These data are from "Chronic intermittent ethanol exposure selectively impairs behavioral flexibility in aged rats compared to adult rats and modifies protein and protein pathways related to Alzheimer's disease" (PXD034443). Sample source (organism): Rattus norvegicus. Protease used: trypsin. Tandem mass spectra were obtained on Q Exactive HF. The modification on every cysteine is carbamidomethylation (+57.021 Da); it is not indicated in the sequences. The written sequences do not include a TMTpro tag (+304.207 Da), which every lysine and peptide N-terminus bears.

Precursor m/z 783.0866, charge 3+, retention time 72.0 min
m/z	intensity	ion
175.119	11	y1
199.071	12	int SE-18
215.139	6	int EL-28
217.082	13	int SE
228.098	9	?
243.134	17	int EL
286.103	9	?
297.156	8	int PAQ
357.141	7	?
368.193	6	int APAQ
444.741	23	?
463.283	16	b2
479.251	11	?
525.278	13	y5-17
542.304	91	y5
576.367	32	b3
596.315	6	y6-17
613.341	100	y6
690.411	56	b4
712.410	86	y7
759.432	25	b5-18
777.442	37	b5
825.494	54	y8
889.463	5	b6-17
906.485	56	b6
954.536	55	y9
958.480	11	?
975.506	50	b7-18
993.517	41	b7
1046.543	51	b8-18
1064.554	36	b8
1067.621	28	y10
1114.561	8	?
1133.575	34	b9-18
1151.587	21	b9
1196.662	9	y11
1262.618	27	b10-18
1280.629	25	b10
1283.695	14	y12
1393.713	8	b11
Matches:
1. SALNSESASELELVAPAQAR: 0.99
Monoisotopic mass: 2346.2352 Da
Mass error: +1.2 ppm
Explained intensity: 93%
Backbone bonds with an ion: 15 of 19
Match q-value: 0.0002
Neutral mass: 2346.238 Da